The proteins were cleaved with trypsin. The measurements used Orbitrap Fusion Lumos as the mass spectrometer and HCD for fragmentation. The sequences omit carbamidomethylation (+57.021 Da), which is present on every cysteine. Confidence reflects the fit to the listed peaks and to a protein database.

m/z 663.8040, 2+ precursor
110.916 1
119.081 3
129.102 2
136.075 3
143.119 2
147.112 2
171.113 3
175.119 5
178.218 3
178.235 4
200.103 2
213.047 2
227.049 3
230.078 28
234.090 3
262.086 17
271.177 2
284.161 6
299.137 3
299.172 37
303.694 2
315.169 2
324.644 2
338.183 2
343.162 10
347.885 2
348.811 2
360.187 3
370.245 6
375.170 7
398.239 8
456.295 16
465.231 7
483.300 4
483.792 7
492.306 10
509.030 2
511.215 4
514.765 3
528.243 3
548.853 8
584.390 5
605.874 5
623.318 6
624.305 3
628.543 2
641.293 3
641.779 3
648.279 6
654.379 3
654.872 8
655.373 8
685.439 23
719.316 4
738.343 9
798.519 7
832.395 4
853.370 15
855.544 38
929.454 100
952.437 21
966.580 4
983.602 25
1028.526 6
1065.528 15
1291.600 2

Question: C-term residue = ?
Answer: R (arginine).

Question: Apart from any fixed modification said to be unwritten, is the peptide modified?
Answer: Yes, report deamidation on N6.

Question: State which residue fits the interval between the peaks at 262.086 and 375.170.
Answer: The distance between the peaks is 113.084, which fits the residue mass of leucine or isoleucine (L/I), 113.084.

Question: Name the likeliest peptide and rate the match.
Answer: TCIVDN[Deamidated]GVEYR (98%)

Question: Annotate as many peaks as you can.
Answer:
- 136.08: Imm-Y
- 175.12: y1+
- 234.09: a2+
- 262.09: b2+
- 338.18: y2+
- 375.17: b3+
- 623.32: y5+
- 738.34: y6+
- 853.37: y7+
- 952.44: y8+
- 1065.53: y9+